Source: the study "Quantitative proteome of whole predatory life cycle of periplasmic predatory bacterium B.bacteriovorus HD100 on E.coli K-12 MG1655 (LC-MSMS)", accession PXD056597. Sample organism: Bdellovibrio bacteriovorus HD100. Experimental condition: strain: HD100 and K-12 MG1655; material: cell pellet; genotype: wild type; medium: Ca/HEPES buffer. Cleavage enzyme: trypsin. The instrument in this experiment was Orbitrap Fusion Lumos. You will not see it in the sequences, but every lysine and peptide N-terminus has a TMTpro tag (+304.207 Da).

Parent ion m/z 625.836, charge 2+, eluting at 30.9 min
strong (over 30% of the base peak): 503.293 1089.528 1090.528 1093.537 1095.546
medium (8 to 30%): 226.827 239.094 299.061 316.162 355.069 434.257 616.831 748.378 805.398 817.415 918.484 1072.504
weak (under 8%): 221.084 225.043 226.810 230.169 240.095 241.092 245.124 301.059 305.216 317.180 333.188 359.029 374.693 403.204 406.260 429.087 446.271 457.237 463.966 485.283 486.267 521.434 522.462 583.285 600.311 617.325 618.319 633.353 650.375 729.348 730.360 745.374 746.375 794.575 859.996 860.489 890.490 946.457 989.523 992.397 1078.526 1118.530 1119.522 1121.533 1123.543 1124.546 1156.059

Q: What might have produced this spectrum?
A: EAQDGIASR
ID confidence: 99%

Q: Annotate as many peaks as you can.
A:
mz,ion
503.293,y5
748.378,b4
805.398,b5
817.415,y8
434.257,b1
918.484,b6
616.831,precursor-H2O++
316.162,y3-NH3
989.523,b7
890.490,a6
333.188,y3
245.124,y2-NH3
618.319,y6
485.283,y5-H2O
633.353,b3
746.375,y7
406.260,a1
617.325,precursor-NH3++
486.267,y5-NH3
600.311,y6-H2O
729.348,y7-NH3
305.216,tag ion
446.271,y4

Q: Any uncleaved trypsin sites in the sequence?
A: No, none.

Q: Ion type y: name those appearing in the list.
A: y3, y4, y5, y6, y7 and y8.